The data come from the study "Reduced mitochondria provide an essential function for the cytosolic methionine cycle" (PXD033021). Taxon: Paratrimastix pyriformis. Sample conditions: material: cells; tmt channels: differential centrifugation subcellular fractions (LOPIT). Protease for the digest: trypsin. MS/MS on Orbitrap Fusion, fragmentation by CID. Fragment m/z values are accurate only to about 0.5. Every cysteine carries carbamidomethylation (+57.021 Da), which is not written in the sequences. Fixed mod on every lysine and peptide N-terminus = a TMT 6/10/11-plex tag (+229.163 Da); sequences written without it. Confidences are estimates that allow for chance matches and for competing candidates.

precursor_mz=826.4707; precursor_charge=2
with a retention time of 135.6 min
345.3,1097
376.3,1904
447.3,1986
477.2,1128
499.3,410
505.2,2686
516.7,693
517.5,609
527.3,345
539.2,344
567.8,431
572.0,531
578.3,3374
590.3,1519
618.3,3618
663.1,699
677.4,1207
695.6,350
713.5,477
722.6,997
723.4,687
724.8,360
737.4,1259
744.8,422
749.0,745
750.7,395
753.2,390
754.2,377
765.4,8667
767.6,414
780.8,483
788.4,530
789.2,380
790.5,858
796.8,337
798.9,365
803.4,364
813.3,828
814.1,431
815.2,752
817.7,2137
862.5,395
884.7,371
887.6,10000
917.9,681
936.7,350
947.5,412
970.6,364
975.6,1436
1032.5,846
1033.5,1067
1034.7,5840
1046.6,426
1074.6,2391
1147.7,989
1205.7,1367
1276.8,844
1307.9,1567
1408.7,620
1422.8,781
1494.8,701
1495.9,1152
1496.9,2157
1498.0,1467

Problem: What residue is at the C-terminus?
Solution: Lysine, i.e. K.

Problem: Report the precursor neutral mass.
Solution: Evaluating 2 × (m/z − 1.00728) gives 1650.927 Da.

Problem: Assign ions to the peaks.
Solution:
- y1, 376.3
- y2, 447.3
- y3, 578.3
- y4, 677.4
- y5, 790.5
- y6, 887.6
- y7, 1034.7
- y8, 1147.7
- y9, 1307.9
- b1, 345.3
- b2, 505.2
- b3, 618.3
- b4, 765.4
- b5, 862.5
- b6, 975.6
- b7, 1074.6
- b8, 1205.7
- b9, 1276.8
- a2, 477.2
- a3, 590.3
- a4, 737.4
- a6, 947.5
- a7, 1046.6
- p-H2O²⁺, 817.7

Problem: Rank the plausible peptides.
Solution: {"DCIFPLVMAK": 0.99}

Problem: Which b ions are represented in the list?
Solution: b1, b2, b3, b4, b5, b6, b7, b8 and b9.

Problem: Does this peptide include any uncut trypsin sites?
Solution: Count: 0.

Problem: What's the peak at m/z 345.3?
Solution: m/z 345.3 is assigned as b1, that is, the first residue (D), charge 1+.